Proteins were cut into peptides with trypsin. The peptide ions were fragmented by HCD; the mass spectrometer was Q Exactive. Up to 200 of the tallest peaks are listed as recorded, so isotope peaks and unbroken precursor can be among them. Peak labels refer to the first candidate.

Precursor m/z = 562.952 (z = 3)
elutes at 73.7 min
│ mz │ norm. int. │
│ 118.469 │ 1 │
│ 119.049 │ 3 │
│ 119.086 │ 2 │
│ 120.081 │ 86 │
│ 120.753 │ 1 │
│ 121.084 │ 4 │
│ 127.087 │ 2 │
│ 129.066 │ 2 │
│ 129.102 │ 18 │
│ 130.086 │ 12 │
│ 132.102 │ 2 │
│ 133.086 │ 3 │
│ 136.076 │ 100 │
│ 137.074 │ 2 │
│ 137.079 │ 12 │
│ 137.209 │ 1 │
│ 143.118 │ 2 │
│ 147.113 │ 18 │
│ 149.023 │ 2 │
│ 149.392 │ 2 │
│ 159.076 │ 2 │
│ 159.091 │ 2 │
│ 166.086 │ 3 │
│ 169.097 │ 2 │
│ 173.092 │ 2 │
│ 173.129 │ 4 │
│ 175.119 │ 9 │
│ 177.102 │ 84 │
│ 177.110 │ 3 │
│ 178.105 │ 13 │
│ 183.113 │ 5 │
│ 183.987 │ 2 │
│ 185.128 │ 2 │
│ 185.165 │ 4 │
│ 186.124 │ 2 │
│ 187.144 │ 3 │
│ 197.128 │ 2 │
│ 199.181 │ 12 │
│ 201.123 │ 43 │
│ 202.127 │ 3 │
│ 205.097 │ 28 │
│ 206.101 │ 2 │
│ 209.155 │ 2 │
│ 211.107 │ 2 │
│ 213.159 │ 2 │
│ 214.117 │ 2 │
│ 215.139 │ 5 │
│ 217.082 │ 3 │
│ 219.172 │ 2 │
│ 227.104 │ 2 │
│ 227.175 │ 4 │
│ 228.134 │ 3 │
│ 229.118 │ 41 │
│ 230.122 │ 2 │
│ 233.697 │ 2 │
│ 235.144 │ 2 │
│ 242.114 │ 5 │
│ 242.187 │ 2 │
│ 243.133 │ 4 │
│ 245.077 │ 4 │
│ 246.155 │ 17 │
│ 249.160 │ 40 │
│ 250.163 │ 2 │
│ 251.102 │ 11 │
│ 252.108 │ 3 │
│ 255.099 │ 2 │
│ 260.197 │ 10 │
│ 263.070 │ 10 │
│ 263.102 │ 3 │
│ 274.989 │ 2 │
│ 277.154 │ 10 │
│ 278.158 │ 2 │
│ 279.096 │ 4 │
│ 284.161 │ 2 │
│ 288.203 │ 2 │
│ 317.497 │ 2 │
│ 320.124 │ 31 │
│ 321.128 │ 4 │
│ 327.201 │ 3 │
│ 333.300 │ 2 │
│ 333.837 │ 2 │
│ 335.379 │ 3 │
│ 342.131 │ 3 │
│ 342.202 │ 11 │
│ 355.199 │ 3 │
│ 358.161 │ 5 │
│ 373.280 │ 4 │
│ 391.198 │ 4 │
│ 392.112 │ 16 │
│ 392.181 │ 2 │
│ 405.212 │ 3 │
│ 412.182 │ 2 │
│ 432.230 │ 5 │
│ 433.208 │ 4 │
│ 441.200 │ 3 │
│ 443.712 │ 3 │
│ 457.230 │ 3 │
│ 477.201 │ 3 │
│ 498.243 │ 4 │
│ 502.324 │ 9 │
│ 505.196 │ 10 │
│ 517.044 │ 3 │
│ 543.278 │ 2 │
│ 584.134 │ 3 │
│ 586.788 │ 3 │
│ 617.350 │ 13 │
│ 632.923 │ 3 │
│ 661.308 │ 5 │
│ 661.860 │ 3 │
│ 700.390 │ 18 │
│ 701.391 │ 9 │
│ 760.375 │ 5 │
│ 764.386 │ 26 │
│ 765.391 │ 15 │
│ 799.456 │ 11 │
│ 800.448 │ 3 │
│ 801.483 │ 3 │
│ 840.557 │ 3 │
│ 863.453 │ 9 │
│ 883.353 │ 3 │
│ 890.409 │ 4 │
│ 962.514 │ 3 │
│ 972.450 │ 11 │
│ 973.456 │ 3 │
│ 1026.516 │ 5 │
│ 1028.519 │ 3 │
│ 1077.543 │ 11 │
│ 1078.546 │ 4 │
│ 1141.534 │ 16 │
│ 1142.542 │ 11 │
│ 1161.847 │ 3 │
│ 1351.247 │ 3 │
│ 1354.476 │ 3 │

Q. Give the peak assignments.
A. y(1) at 147.113, y(2) at 260.197, y(3) at 373.280, y(3)++ at 187.144, y(4) at 502.324, y(5) at 617.350, y(6) at 764.386, y(7) at 863.453, y(7)++ at 432.230, y(8) at 1026.516, y(9) at 1141.534, b(2) at 205.097, b(3) at 320.124, b(4) at 433.208, y(1)-H2O at 129.102, y(1)-NH3 at 130.086, y(2)-H2O at 242.187, y(6)-CH4SO at 700.390, y(7)-CH4SO at 799.456, y(8)-CH4SO at 962.514, y(9)-CH4SO at 1077.543, a(2) at 177.102, a(4) at 405.212, int(LI-CO) at 199.181, int(DL-CO) at 201.123, int(EI-CO) at 215.139, int(DE-CO) at 217.082, int(LI) at 227.175, int(DL) at 229.118, int(EI) at 243.133, int(DE) at 245.077, int(DY-CO) at 251.102, int(M(+15.99)D) at 263.070, int(FD) at 263.102, int(DY) at 279.096, int(DLI) at 342.202, int(DEI) at 358.161, int(M(+15.99)DE) at 392.112, int(IDY) at 392.181, int(DLID) at 457.230, int(M(+15.99)DEI) at 505.196, imm F at 120.081, imm Y at 136.076, imm F isotope at 121.084, imm Y isotope at 137.079, a(2) isotope at 178.105, int(DL-CO) isotope at 202.127, b(2) isotope at 206.101, int(DL) isotope at 230.122, int(DY-CO) isotope at 252.108, b(3) isotope at 321.128, y(6)-CH4SO isotope at 701.391, y(6) isotope at 765.391, y(9)-CH4SO isotope at 1078.546, y(9) isotope at 1142.542

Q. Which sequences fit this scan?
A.
1. GFDLIDYVM(+15.99)DEILK	99%

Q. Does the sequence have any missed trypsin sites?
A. No missed sites.

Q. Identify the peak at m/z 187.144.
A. m/z 187.144 is assigned as y(3)++, that is, the last 3 residues (ILK), charge 2+.